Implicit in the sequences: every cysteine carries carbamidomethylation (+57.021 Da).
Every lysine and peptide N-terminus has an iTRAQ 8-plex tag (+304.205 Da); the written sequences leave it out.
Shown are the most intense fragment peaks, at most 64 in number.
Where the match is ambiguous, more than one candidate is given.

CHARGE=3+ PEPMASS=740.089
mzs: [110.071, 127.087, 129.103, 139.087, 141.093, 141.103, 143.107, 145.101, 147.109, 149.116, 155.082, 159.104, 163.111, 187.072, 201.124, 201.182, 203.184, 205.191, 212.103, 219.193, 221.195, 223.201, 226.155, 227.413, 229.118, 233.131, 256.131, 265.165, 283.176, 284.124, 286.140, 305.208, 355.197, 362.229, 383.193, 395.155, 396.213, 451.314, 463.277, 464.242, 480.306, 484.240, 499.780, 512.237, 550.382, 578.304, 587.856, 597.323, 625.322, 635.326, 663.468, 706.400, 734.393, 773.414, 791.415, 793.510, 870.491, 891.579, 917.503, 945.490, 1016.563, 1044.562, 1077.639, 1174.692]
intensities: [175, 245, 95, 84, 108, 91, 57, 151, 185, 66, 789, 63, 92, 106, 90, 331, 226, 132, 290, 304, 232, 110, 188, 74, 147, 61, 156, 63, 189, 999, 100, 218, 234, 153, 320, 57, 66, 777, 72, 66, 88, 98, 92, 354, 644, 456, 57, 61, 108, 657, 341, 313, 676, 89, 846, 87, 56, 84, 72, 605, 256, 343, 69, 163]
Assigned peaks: 451.31 = y1, 550.38 = y2, 663.47 = y3, 891.58 = y5, 1077.64 = y7, 1174.69 = y8, 587.86 = y8++, 362.23 = b1, 463.28 = b2, 578.30 = b3, 635.33 = b4, 734.39 = b5, 791.42 = b6, 945.49 = b8, 1044.56 = b9, 773.41 = b6-H2O, 706.40 = a5, 1016.56 = a9, 127.09 = int GP-CO, 155.08 = int GP, 187.07 = int GE, 201.12 = int EV-CO, 212.10 = int GPG, 229.12 = int EV, 284.12 = int PGE, 286.14 = int GEV, 383.19 = int VPGE, 305.21 = whole tag
Sequence: GTDGVGPGVPGEVEIVK (confident)
Elemental formula: C84[13C]14H164N24[15N]2O31; Calculated mass: 2217.2466 Da; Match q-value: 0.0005; Protein match: Mitogen-activated protein kinase (MAPK3, A0A452EU65); Position in protein: 17-33; Order not shown by the fragments: P7-G8, G11-E12, V13-E14

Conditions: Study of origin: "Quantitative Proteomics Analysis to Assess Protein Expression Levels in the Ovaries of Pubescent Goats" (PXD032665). Sample origin: Capra hircus. Sample details: strain: Anhui white goat; material: ovary; itraq mix: prepubertal and pubertal ovaries. Protein cleavage by trypsin. Tandem mass spectra were obtained on Q Exactive HF.